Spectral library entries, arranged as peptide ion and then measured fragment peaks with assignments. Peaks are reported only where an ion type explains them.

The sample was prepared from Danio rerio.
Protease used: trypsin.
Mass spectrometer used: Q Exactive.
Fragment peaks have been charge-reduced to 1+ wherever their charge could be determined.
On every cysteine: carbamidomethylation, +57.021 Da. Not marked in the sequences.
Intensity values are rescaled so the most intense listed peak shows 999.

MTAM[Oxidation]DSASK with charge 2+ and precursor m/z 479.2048
147.113; 999 y1
129.102; 908 y1-H2O
104.053; 476 immonium M
725.312; 447 y7
130.086; 410 y1-NH3
205.101; 368 a2
234.145; 308 y2
826.360; 236 y8
233.096; 151 b2
215.084; 138 b2-H2O
392.215; 118 y4
654.271; 105 y6
Posterior probability: 0.99

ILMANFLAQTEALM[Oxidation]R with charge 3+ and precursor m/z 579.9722
199.180; 999 a2
120.081; 851 immonium F
227.175; 645 b2
736.364; 598 y6
871.461; 466 y8-CH4SO
672.366; 434 y6-CH4SO
506.275; 430 y4
101.071; 419 immonium Q
571.319; 393 y5-CH4SO
635.318; 373 y5
935.458; 357 y8
690.359; 347 b6
175.120; 332 y1
442.276; 325 y4-CH4SO
673.346; 306 b6-NH3
864.416; 238 y7
846.412; 218 y7-H2O
317.127; 205 int. MAN
435.239; 199 y3
917.443; 190 y8-H2O
333.155; 172 int. ANF
464.196; 147 int. MANF
543.296; 142 b5
104.053; 138 immonium M
322.153; 123 y2
102.055; 122 immonium E
446.241; 100 int. ANFL
Posterior probability: 0.99

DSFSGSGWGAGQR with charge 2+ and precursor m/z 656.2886
120.081; 999 immonium F
962.442; 559 y10
875.411; 524 y9
731.356; 286 y7
488.257; 279 y5
818.389; 189 y8
674.335; 182 y6
332.123; 180 b3-H2O
175.119; 142 y1
203.066; 103 b2
101.071; 98 immonium Q
175.071; 85 a2
235.108; 77 int. SF
360.197; 76 y3
207.113; 74 int. SF-CO
159.092; 56 immonium W
944.427; 51 y10-H2O
1109.509; 44 y11
350.133; 42 b3
185.055; 35 b2-H2O
322.138; 31 a3
431.235; 28 y4
858.389; 24 y9-NH3
437.167; 22 b4
Posterior probability: 0.99

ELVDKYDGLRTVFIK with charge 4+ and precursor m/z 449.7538
1454.800; 999 y12
129.102; 879 y1-H2O
1211.678; 703 y10
1339.770; 548 y11
120.081; 512 immonium F
147.113; 452 y1
1553.865; 419 y13
933.589; 364 y8
130.086; 356 y1-NH3
136.076; 275 immonium Y
1048.615; 203 y9
1436.782; 202 y12-H2O
215.139; 200 a2
1322.743; 190 y11-NH3
260.196; 126 y2
244.130; 110 int. DK
102.055; 99 a1
187.107; 87 int. VD-CO
225.124; 80 b2-H2O
215.103; 52 int. VD
407.192; 42 int. DKY
597.341; 37 y10-H2O²⁺
201.123; 34 int. TV
407.265; 31 y3
Posterior probability: 0.99

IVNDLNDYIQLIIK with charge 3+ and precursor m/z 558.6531
136.076; 999 immonium Y
185.164; 352 a2
614.422; 315 y5
147.113; 314 y1
727.505; 293 y6
129.102; 252 y1-H2O
355.234; 233 int. IQL
442.230; 231 b4
242.150; 215 int. IQ
130.086; 208 y1-NH3
230.077; 205 int. ND
213.159; 201 b2
260.197; 195 y2
784.380; 150 b7
343.162; 146 int. NDL
468.317; 112 int. IQLI
486.365; 88 y4
373.281; 82 y3
329.145; 80 int. VND
101.071; 77 immonium Q
201.123; 72 int. DL-CO
202.082; 62 int. ND-CO
890.566; 53 y7
327.201; 49 b3
227.175; 48 int. LI
199.180; 44 int. LI-CO
767.357; 42 b7-NH3
214.118; 42 int. VN
229.118; 41 int. DL
527.314; 41 a5
555.311; 37 b5
Posterior probability: 0.99